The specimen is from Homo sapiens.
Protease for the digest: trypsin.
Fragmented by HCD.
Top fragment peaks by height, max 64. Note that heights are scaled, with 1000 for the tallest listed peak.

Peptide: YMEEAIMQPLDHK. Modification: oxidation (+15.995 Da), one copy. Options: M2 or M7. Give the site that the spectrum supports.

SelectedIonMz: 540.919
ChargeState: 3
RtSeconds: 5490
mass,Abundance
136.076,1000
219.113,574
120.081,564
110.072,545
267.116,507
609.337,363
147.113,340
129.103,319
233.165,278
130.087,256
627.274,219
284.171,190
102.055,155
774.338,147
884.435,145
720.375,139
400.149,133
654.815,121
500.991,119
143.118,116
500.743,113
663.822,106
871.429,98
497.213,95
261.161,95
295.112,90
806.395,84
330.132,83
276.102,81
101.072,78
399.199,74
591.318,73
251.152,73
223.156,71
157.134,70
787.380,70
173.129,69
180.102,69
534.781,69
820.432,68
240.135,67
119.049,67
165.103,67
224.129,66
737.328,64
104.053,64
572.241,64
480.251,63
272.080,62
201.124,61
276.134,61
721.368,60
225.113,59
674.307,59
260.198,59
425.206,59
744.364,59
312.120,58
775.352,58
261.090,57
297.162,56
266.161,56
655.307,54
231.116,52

b2 at 295.112, y11++ at 663.822 and y7 at 884.435 can be explained by M7 but not by M2. The modified site is M7, giving YMEEAIM(ox)QPLDHK.

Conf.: 99%
Peak identities: 136.076 Imm-Y | 110.072 Imm-H | 267.116 a2 | 609.337 y5 | 147.113 y1 | 129.103 y1-H2O | 130.087 y1-NH3 | 284.171 y2 | 102.055 Imm-E | 884.435 y7 | 720.375 y6-NH3 | 654.815 y11-H2O++ | 663.822 y11++ | 295.112 b2 | 330.132 int. EEA | 276.102 int. M(ox)Q | 101.072 Imm-Q | 399.199 y3 | 591.318 y5-H2O | 534.781 y9++ | 820.432 y7-CH4SO | 737.328 b6 | 104.053 Imm-M | 312.120 int. EEA-H2O | 261.090 int. ME | 266.161 y2-H2O | 655.307 y11-NH3++